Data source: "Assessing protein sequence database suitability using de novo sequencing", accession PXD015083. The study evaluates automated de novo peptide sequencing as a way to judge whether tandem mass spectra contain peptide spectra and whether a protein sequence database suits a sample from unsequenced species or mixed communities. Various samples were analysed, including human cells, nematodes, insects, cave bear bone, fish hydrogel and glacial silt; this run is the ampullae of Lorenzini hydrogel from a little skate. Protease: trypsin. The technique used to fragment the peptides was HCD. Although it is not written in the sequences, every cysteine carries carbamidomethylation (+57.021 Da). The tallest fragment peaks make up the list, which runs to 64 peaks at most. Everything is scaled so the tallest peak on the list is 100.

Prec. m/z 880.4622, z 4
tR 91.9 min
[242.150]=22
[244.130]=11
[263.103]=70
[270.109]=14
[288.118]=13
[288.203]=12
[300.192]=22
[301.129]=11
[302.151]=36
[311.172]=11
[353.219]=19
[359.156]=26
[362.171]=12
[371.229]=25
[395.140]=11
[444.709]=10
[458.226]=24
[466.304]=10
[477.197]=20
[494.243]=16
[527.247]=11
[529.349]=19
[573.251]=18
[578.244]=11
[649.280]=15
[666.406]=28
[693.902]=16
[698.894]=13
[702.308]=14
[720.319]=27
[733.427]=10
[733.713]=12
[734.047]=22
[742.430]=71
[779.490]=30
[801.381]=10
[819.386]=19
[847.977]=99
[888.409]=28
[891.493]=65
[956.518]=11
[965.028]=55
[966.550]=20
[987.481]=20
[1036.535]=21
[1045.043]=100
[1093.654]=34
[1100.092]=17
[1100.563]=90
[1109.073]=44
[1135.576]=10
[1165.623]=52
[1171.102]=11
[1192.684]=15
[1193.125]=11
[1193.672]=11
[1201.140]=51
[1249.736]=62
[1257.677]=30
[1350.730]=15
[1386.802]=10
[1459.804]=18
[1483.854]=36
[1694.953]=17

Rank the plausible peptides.
FDVDTAAVSVLALQCFSPNPHGVQSVLHQILR
Probability: 99%

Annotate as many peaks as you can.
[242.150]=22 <int. LQ>
[244.130]=11 <int. TAA>
[263.103]=70 <b2>
[270.109]=14 <int. DTA-H2O>
[288.118]=13 <int. DTA>
[288.203]=12 <y2>
[300.192]=22 <int. SVL>
[301.129]=11 <unknown>
[302.151]=36 <unknown>
[311.172]=11 <unknown>
[353.219]=19 <unknown>
[359.156]=26 <int. DTAA>
[362.171]=12 <b3>
[371.229]=25 <int. SVLA>
[395.140]=11 <int. CFS>
[444.709]=10 <unknown>
[458.226]=24 <unknown>
[466.304]=10 <unknown>
[477.197]=20 <b4>
[494.243]=16 <unknown>
[527.247]=11 <unknown>
[529.349]=19 <y4>
[573.251]=18 <unknown>
[578.244]=11 <b5>
[649.280]=15 <b6>
[666.406]=28 <y5>
[693.902]=16 <y12 2+>
[698.894]=13 <unknown>
[702.308]=14 <b7-H2O>
[720.319]=27 <b7>
[733.427]=10 <y13-H2O 2+>
[733.713]=12 <unknown>
[734.047]=22 <unknown>
[742.430]=71 <y13 2+>
[779.490]=30 <y6>
[801.381]=10 <b8-H2O>
[819.386]=19 <b8>
[847.977]=99 <y15 2+>
[888.409]=28 <b9-H2O>
[891.493]=65 <y16 2+>
[956.518]=11 <y17-NH3 2+>
[965.028]=55 <y17 2+>
[966.550]=20 <unknown>
[987.481]=20 <b10-H2O>
[1036.535]=21 <y18-NH3 2+>
[1045.043]=100 <y18 2+>
[1093.654]=34 <y9>
[1100.092]=17 <unknown>
[1100.563]=90 <b11-H2O>
[1109.073]=44 <y19 2+>
[1135.576]=10 <unknown>
[1165.623]=52 <y20 2+>
[1171.102]=11 <unknown>
[1192.684]=15 <unknown>
[1193.125]=11 <unknown>
[1193.672]=11 <unknown>
[1201.140]=51 <y21 2+>
[1249.736]=62 <y11>
[1257.677]=30 <y22 2+>
[1350.730]=15 <y24 2+>
[1386.802]=10 <y12>
[1459.804]=18 <unknown>
[1483.854]=36 <y13>
[1694.953]=17 <y15>

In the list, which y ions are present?
y2, y4, y5, y6, y9, y11, y12, y13, y15, y16, y17, y18, y19, y20, y21, y22 and y24.

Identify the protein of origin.
Transcobalamin 1 (TCN1, A0A0B4UD87, Leucoraja erinaceus), residues 181 to 212.

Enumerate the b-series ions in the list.
b2, b3, b4, b5, b6, b7 and b8.

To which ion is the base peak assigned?
m/z 1045.043 is y18 2+: the last 18 residues (CFSPNPHGVQSVLHQILR), charge 2+.